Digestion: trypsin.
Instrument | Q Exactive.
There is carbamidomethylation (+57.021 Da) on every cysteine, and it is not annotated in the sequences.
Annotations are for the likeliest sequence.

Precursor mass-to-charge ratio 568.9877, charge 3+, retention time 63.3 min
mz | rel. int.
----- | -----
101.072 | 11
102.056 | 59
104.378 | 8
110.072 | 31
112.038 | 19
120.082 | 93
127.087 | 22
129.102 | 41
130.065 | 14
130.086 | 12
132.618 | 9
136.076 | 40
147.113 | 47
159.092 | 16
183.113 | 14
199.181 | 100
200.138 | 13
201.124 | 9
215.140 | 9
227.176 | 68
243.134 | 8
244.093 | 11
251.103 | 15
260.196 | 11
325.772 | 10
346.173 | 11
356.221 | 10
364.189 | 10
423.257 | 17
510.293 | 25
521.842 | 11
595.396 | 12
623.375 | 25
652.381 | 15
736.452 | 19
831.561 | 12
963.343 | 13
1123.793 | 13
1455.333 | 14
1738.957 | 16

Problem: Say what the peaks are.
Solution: 147.11 [y1]; 260.20 [y2]; 423.26 [y3]; 510.29 [y4]; 623.38 [y5]; 736.45 [y6]; 227.18 [b2]; 129.10 [y1-H2O]; 130.09 [y1-NH3]; 199.18 [a2]; 356.22 [internal-IIE]; 364.19 [internal-ISY]; 101.07 [imm Q]; 102.06 [imm E]; 136.08 [imm Y]

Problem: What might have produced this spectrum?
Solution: IIIENEEQLISYLK, 0.99

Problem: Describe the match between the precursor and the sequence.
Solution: The calculated m/z equals 568.9855; accordingly, the error equals +3.9 ppm.

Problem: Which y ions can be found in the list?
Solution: y1, y2, y3, y4, y5 and y6.